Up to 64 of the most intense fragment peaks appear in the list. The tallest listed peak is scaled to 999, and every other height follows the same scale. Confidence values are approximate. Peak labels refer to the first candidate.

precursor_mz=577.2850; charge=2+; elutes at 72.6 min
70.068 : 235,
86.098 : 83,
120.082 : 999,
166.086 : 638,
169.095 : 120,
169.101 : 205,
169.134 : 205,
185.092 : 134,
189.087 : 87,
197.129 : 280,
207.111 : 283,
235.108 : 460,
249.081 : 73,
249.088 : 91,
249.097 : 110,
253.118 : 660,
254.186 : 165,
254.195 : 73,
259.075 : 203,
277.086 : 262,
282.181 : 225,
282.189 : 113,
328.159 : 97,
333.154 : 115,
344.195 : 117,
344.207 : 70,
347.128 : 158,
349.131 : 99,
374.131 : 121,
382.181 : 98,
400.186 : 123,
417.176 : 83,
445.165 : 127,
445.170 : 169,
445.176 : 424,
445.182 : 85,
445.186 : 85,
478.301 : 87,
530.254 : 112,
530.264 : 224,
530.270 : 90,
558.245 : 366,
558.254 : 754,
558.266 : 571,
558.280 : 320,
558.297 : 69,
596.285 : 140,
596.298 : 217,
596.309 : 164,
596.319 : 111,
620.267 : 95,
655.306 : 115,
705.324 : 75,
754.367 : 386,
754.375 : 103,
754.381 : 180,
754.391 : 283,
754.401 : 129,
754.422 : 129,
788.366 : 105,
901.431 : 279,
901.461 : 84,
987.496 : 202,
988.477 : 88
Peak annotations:
166.086 y1
253.118 y2
400.186 y3
596.309 y5
277.086 b2
374.131 b3
445.176 b4
558.254 b5
655.306 b6
754.381 b7
901.461 b8
988.477 b9
235.108 y2-H2O
382.181 y3-H2O
259.075 b2-H2O
249.088 a2
417.176 a4
530.264 a5
169.095 int(PA)
169.134 int(PV-CO)
197.129 int(PV)
282.181 int(PAI)
344.195 int(PVF)
478.301 int(PAIPV)
86.098 imm(L/I)
120.082 imm(F)
Suggested sequence: M[+15.9949]EPAIPVFSF
Match probability: 0.99
Runners-up: none
Theoretical neutral mass: 1152.5525 Da
Precursor mass error: +2.5 ppm
Explained intensity: 52%
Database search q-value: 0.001
From protein: Protein O-glucosyltransferase 1 (POGLUT1, Q8NBL1)
Location: 141-150
Neutral mass: 1152.555 Da
Order not fixed by the main ion series: M1-E2

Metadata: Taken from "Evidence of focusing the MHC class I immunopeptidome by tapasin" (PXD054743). Sample: Homo sapiens. Sample details: strain: LCL 721.220; material: B-lymphoblast cell line; genotype: HLA-B*44:05 W147A mutant with tapasin; extract: MHC class I immunoaffinity purified peptides, acid eluted; fraction: 4. The experiment did not involve protease digestion of the sample. The mass spectrometer used for acquisition was TripleTOF 5600.